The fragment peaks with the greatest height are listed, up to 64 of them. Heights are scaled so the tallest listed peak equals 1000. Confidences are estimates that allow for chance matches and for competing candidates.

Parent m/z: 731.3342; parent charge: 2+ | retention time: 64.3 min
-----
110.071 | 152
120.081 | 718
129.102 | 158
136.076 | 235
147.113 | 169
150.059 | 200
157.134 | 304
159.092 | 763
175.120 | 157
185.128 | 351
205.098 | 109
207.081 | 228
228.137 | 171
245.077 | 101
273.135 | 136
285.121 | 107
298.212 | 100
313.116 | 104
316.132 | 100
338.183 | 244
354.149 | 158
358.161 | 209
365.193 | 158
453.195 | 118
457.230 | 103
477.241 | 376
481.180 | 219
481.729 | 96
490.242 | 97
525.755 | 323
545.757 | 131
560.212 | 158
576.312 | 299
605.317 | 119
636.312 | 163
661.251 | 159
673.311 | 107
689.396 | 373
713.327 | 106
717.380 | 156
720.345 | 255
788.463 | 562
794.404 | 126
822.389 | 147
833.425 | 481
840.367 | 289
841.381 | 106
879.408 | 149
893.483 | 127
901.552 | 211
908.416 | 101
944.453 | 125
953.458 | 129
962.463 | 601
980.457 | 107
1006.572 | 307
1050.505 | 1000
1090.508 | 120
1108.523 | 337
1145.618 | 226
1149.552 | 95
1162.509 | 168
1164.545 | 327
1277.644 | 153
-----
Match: LNHVGDWGTQFGM, probability 99%
Formula: C65H92N18O19S
Intensity explained: 30%
Cleavages seen: 9 of 12
From protein: Arginine--tRNA ligase, cytoplasmic (Rars1, Q9D0I9)
Neutral mass: 1460.654 Da
Specificity: one end was not made by the enzyme
Explained peaks:
-----
110.071 | 152 immonium H
120.081 | 718 immonium F
129.102 | 158 none
136.076 | 235 none
147.113 | 169 none
150.059 | 200 y1
157.134 | 304 none
159.092 | 763 immonium W
175.120 | 157 none
185.128 | 351 none
205.098 | 109 none
207.081 | 228 y2
228.137 | 171 b2
245.077 | 101 none
273.135 | 136 none
285.121 | 107 none
298.212 | 100 none
313.116 | 104 none
316.132 | 100 none
338.183 | 244 none
354.149 | 158 y3
358.161 | 209 none
365.193 | 158 b3
453.195 | 118 none
457.230 | 103 none
477.241 | 376 none
481.180 | 219 none
481.729 | 96 b9-H2O^2
490.242 | 97 none
525.755 | 323 none
545.757 | 131 b10-H2O^2
560.212 | 158 none
576.312 | 299 none
605.317 | 119 none
636.312 | 163 b6
661.251 | 159 none
673.311 | 107 none
689.396 | 373 none
713.327 | 106 none
717.380 | 156 none
720.345 | 255 none
788.463 | 562 none
794.404 | 126 none
822.389 | 147 b7
833.425 | 481 none
840.367 | 289 none
841.381 | 106 none
879.408 | 149 b8
893.483 | 127 none
901.552 | 211 none
908.416 | 101 none
944.453 | 125 none
953.458 | 129 none
962.463 | 601 b9-H2O
980.457 | 107 b9
1006.572 | 307 none
1050.505 | 1000 none
1090.508 | 120 b10-H2O
1108.523 | 337 b10
1145.618 | 226 none
1149.552 | 95 none
1162.509 | 168 none
1164.545 | 327 none
1277.644 | 153 none
-----

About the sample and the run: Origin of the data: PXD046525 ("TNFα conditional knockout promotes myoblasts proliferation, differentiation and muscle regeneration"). The sample was obtained from Mus musculus. Sample details: material: primary myoblasts; genotype: floxed control (Tnf flox); time: 2 days differentiation; extract: cytoplasmic protein fraction. The digestion used trypsin. Instrument used: Orbitrap Exploris 480. Fragmentation used: HCD.